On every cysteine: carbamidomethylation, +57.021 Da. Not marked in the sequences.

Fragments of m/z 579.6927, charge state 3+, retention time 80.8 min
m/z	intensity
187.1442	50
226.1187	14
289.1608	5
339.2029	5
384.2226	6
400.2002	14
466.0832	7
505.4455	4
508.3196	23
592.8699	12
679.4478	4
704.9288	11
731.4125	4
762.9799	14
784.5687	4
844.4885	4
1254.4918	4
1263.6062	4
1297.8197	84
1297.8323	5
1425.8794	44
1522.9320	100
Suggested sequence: TLPQLLAK(+28.03)LSILENR
How sure: good
Could also be: none
Mods: dimethylation on K8
Chemical formula: C79H141N21O22
Error: +0.2 ppm
Observed mass: 1736.056 Da
Order taken from the database: T1-L2, L6-K8, L9-E13, N14-R15
Peak identities:
187.1442	50	a2
226.1187	14	int PQ
289.1608	5	y2
339.2029	5	int LPQ
384.2226	6	unassigned
400.2002	14	unassigned
466.0832	7	unassigned
505.4455	4	unassigned
508.3196	23	unassigned
592.8699	12	y10(2+)
679.4478	4	int PQLLAK(+28.03)
704.9288	11	y12-NH3(2+)
731.4125	4	unassigned
762.9799	14	unassigned
784.5687	4	unassigned
844.4885	4	y7
1254.4918	4	unassigned
1263.6062	4	unassigned
1297.8197	84	y11
1297.8323	5	unassigned
1425.8794	44	y12
1522.9320	100	y13

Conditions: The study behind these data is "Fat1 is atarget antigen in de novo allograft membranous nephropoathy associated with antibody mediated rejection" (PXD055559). The origin of the sample is Homo sapiens. The sample: material: kidney allograft glomeruli (laser-microdissected, FFPE). The proteins had been digested by trypsin. Note that the instrument was Q Exactive.